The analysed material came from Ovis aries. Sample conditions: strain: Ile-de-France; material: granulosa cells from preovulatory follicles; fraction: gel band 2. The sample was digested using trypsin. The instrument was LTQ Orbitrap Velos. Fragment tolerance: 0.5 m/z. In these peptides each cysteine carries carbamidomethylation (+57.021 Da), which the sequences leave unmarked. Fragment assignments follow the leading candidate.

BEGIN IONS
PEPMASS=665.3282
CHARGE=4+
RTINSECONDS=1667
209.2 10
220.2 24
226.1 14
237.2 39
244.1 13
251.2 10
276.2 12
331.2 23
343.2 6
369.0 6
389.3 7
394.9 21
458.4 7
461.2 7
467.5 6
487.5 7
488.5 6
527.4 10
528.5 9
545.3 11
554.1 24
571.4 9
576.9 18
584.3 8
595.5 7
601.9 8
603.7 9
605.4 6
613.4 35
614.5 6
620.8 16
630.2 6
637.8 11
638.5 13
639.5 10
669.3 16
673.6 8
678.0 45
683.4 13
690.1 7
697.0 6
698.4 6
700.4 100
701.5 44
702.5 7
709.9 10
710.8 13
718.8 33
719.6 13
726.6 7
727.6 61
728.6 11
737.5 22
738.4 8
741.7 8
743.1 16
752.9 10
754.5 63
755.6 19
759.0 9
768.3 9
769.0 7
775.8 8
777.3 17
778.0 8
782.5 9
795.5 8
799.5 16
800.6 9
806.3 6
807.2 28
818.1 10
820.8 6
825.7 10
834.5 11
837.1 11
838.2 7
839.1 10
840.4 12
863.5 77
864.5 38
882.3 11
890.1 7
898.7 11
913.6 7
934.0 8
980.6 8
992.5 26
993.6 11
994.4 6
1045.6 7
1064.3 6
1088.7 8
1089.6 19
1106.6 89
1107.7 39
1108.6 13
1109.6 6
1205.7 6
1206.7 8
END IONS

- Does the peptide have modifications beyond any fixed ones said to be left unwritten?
  No, none to report.

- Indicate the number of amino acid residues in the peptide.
  The peptide has 22 residues.

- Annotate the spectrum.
  276.2 -> y2, 389.3 -> y3, 527.4 -> b4, 613.4 -> y5, 614.5 -> y5 isotope, 678.0 -> b11++, 683.4 -> y6-NH3, 700.4 -> y6, 701.5 -> y6 isotope, 709.9 -> y12++, 727.6 -> b12++, 754.5 -> b6, 755.6 -> b6 isotope, 863.5 -> y7, 864.5 -> y7 isotope, 898.7 -> b15++, 992.5 -> y8, 993.6 -> y8 isotope, 1106.6 -> y9, 1107.7 -> y9 isotope, 1205.7 -> y10

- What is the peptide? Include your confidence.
  QRQNQVKDNENVVNEYSSHLEK (0.99)

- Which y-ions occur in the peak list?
  y2, y3, y5, y6, y7, y8, y9, y10 and y12.

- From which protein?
  Fibrinogen beta chain (JEQ12_007054, A0A836CUX2), residues 160 to 181 (shared; other genes: 1).

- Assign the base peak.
  The ion observed at m/z 700.4 is y6. It represents the last 6 residues (SSHLEK), charge 1+.

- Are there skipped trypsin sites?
  The missed-cleavage count is 2, with no cut after R2 and K7.